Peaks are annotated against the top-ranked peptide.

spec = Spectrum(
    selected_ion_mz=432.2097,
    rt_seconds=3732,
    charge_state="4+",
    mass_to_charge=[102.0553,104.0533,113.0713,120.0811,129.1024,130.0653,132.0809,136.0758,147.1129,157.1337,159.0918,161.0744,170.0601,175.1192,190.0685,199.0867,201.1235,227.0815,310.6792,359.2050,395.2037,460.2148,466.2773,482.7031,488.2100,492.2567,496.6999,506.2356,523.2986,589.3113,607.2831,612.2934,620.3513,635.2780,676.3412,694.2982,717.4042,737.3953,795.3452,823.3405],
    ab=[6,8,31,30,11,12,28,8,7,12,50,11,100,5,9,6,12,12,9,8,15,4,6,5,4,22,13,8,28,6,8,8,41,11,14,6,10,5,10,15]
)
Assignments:
ion	m/z
immonium E	102.0553
immonium M	104.0533
immonium F	120.0811
y1-H2O	129.1024
immonium Y	136.0758
y1	147.1129
immonium W	159.0918
y5^2+	310.6792
y6^2+	359.2050
y3	466.2773
internal SRDE	488.2100
b8-NH3^2+	496.6999
internal FSRD	506.2356
y4	523.2986
y5	620.3513
y11^2+	676.3412
y6	717.4042
Candidates:
1) WGMFSRDEPPGYRK: 90%
Calculated monoisotopic mass: 1724.8093 Da | Matched intensity: 42% | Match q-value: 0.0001 | Protein's organism: Mus musculus | Observed mass: 1724.810 Da | Order not fixed by the main ion series: W1-M3, F4-E8, Y12-R13

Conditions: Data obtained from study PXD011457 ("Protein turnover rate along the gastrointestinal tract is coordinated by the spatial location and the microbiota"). This sample is of Mus musculus origin. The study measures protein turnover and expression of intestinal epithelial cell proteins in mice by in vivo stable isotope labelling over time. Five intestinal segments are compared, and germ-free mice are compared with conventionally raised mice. Sample conditions: fraction: SAX fraction pH 11. Proteins were digested with trypsin. Acquired with HCD fragmentation.